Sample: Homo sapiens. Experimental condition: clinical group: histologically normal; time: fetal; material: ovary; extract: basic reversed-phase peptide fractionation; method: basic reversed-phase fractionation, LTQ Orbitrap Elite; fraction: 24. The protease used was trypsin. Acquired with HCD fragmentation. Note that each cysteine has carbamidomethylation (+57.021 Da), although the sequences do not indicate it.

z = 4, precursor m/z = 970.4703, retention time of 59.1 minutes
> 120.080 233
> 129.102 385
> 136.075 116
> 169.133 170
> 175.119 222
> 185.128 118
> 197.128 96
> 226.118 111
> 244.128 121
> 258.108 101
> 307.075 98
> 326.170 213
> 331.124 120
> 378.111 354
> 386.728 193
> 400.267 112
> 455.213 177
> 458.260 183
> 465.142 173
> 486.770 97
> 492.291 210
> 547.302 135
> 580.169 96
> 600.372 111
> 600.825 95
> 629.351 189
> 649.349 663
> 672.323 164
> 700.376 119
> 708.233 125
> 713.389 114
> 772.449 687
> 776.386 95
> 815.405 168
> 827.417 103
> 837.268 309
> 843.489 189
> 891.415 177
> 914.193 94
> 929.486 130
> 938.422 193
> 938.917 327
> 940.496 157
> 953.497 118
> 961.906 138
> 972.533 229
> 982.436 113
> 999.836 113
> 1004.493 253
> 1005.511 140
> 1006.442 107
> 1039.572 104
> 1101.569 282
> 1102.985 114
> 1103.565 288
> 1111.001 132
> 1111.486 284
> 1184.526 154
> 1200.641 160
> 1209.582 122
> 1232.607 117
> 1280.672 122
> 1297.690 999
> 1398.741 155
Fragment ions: y1 +R 175.119 | y5 547.302 | y7 +PK 772.449 | y7++ 386.728 | y8 +A 843.489 | y9 +E 972.533 | y9++ 486.770 | y10 +E 1101.569 | y11 +V 1200.641 | y11++ 600.825 | y12 +P 1297.690 | y12++ 649.349 | y13 +T 1398.741 | b4 458.260 | b19++ 1111.001 | b20++ +F 1184.526 | y12-NH3 1280.672 | b16-H2O++ 891.415 | int(PV-CO) 169.133 | int(LA) 185.128 | int(PV) 197.128 | int(DK) 244.128 | int(PVE) 326.170 | int(PVEE) 455.213 | imm F 120.080 | imm Y 136.075
Putative peptide: IDKTDYM[Oxidation]VGSYGPRAEEYEFLTPVEEAPKGMLAR
Reliability: 0.90
Modifications: oxidation on M7
Calculated monoisotopic mass: 3877.8543 Da
Precursor mass error: -0.6 ppm
Explained intensity: 50%
Taxon: Homo sapiens